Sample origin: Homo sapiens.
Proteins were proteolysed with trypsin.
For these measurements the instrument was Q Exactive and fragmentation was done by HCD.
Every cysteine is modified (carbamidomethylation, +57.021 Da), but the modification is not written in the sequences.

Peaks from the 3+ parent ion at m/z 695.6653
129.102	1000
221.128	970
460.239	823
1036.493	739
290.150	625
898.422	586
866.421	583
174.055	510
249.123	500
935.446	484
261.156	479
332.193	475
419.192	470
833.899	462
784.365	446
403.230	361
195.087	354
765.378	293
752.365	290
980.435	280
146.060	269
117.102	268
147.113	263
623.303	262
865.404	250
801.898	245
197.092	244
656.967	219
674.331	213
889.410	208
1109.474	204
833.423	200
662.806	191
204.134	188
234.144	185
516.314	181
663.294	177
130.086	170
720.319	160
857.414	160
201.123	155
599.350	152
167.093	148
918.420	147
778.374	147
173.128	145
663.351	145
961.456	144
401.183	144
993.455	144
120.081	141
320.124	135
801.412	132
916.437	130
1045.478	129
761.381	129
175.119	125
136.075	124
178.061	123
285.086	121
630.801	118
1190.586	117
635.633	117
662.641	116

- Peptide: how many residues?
  Length: 19 residues.

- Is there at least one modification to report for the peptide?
  The answer is yes: oxidation to kynurenine on W2 and oxidation on M13.

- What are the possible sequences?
  VW(kyn)EVKDSKEDSDM(ox)LAAGGK
P(correct): 90%

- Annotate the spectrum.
  y1 147.113 | y2 204.134 | y3 261.156 | y4 332.193 | y5 403.230 | y6 516.314 | y7 663.351 | y8 778.374 | y9 865.404 | y10 980.435 | y11 1109.474 | y13++ 662.806 | y14++ 720.319 | y15++ 784.365 | y16++ 833.899 | y17++ 898.422 | y18++ 993.455 | y18+++ 662.641 | b2 290.150 | b3 419.192 | b6 761.381 | y1-H2O 129.102 | y1-NH3 130.086 | y7-CH4SO 599.350 | y9-CH4SO 801.412 | y10-CH4SO 916.437 | y11-CH4SO 1045.478 | y15-CH4SO++ 752.365 | y16-CH4SO++ 801.898 | y17-CH4SO++ 866.421 | y17-H2O++ 889.410 | y18-CH4SO++ 961.456 | b3-H2O 401.183 | parent-CH4SO+++ 674.331